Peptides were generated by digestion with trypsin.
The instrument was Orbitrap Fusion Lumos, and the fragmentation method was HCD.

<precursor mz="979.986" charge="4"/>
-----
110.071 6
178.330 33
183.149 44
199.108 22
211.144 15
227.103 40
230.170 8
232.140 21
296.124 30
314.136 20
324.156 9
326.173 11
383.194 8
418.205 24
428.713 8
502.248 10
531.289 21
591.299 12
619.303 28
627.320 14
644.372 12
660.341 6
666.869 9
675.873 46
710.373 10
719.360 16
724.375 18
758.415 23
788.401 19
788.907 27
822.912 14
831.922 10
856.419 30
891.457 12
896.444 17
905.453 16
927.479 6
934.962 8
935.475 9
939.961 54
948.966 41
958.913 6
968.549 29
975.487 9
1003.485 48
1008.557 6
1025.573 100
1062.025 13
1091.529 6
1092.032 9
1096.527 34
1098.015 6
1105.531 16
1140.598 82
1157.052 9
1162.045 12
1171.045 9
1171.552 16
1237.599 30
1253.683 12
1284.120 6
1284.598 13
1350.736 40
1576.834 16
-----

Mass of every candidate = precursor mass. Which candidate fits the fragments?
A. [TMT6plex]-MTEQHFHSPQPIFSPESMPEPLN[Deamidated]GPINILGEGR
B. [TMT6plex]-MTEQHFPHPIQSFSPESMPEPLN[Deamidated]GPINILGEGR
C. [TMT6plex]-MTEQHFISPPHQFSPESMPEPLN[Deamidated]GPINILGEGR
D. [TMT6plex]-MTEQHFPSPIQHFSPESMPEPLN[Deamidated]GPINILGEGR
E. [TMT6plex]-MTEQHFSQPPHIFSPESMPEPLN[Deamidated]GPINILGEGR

B; [TMT6plex]-MTEQHFPHPIQSFSPESMPEPLN[Deamidated]GPINILGEGR. Ion types: b and y; matched: 26 for A, 28 for B, 26 for C, 26 for D and 26 for E.

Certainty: 0.99
Ion assignments: 110.071 = imm(H); 183.149 = int. PI-CO; 199.108 = int. PE-CO; 211.144 = int. PI; 227.103 = int. PE; 230.170 = whole tag; 232.140 = y2; 296.124 = int. SPE-H2O; 314.136 = int. SPE; 324.156 = int. PEP; 326.173 = int. PLN[Deamidated]; 383.194 = int. PLN[Deamidated]G; 418.205 = y4; 428.713 = b5²⁺; 502.248 = b6²⁺; 531.289 = y5; 591.299 = b3; 619.303 = b8²⁺; 644.372 = y6; 666.869 = y13-H2O²⁺; 675.873 = y13²⁺; 719.360 = b4; 724.375 = b10²⁺; 758.415 = y7; 788.401 = b11²⁺; 788.907 = b11²⁺ iso1; 822.912 = b12-H2O²⁺; 831.922 = b12²⁺; 856.419 = b5; 896.444 = b13-H2O²⁺; 905.453 = b13²⁺; 939.961 = b14-H2O²⁺; 948.966 = b14²⁺; 968.549 = y9; 975.487 = prec-H2O⁴⁺; 1003.485 = b6; 1008.557 = y10-NH3; 1025.573 = y10; 1062.025 = b16²⁺; 1096.527 = b17-H2O²⁺; 1105.531 = b17²⁺; 1140.598 = y11; 1162.045 = b18-H2O²⁺; 1171.045 = b18²⁺; 1171.552 = b18²⁺ iso1; 1237.599 = b8; 1253.683 = y12; 1350.736 = y13; 1576.834 = y15